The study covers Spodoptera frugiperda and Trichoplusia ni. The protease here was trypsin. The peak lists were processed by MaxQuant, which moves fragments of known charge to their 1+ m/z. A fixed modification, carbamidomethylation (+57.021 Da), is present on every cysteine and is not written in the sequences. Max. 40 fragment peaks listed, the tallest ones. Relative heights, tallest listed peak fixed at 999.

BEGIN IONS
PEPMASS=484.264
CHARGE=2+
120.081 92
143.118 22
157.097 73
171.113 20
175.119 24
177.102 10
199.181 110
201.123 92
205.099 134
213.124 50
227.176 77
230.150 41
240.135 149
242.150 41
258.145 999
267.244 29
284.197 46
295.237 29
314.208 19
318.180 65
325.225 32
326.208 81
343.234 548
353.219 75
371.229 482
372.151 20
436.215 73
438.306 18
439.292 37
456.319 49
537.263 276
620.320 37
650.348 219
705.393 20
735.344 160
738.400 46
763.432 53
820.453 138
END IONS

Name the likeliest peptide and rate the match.
FGLLTSSSR
Confidence: 0.99

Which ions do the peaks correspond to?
{"120.081": "Imm-F", "175.119": "y1", "177.102": "a2", "205.099": "b2", "284.197": "GLL internal", "318.180": "b3", "436.215": "y4", "537.263": "y5", "650.348": "y6", "763.432": "y7", "820.453": "y8"}

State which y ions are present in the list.
y1, y4, y5, y6, y7 and y8.

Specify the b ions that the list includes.
b2 and b3.

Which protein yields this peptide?
Electron transfer flavoprotein-ubiquinone oxidoreductase (LOC113499859, A0A7E5W6J5, Trichoplusia ni), residues 135 to 143.

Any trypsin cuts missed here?
Missed cleavages: none.